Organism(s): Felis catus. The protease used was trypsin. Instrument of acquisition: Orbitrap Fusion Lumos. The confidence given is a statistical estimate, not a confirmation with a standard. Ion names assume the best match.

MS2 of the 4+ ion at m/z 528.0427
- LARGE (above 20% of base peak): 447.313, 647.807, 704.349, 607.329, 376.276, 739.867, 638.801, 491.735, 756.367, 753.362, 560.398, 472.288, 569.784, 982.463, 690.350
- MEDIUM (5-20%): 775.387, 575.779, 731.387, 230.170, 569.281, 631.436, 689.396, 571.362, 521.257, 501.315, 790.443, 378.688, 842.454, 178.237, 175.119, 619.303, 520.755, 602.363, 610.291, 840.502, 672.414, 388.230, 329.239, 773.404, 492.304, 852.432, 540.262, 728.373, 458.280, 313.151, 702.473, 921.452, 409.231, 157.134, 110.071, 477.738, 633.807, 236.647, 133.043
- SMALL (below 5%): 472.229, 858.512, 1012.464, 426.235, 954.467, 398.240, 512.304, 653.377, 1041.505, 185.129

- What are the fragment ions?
  376.276	y1
447.313	y2
560.398	y3
631.436	y4
702.473	y5
619.303	b4
756.367	b5
378.688	b5(2+)
982.463	b7
491.735	b7(2+)
540.262	b8(2+)
575.779	b9(2+)
647.807	b11(2+)
704.349	b12(2+)
739.867	b13(2+)
775.387	b14(2+)
610.291	b10-18(2+)
638.801	b11-18(2+)
728.373	a5
954.467	a7
157.134	internal-LA-28
185.129	internal-LA
313.151	internal-PASG
426.235	internal-PASGL
110.071	imm H
230.170	cleaved tag

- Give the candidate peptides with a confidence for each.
  (tmt)-SNMGHPEPASGLAALAK(tmt) [almost certain]
Probably co-isolated: (tmt)-DLLTVSIPPGPNHEPHR, charge 4, m/z 527.79; its peaks: y1 175.119, y3 409.231, b2 458.280, b3 571.362, b4 672.414, b6 858.512